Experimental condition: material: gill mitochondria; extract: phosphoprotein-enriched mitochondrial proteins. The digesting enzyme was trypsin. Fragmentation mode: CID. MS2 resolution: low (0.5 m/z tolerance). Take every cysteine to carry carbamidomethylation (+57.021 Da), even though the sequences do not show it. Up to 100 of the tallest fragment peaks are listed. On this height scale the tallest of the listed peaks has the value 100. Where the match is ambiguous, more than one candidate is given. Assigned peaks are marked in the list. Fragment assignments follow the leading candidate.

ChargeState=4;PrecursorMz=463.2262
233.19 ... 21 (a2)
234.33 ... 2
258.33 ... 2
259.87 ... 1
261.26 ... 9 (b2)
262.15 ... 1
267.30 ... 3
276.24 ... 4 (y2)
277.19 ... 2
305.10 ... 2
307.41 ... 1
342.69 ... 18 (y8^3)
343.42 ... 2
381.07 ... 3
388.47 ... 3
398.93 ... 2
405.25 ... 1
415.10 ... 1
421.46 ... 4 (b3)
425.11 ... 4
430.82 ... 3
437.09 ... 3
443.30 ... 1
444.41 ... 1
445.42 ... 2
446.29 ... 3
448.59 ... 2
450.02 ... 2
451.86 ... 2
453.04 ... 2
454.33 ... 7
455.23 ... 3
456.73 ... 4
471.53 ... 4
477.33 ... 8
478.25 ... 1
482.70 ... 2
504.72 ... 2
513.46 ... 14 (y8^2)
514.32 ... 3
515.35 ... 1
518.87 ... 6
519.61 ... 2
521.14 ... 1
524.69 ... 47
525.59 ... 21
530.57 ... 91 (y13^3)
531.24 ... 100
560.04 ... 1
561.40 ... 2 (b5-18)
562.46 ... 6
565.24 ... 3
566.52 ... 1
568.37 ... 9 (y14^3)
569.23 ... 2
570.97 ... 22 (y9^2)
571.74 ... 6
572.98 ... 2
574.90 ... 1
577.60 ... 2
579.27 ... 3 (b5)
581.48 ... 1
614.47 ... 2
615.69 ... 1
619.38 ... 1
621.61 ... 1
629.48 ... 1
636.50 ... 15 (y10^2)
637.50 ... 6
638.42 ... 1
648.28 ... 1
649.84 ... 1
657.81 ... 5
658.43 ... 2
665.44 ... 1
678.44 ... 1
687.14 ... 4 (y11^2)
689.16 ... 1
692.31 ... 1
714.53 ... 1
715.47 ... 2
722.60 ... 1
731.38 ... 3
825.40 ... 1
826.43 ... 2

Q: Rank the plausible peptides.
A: FICGTMDIHKELEEK (confidence 99%)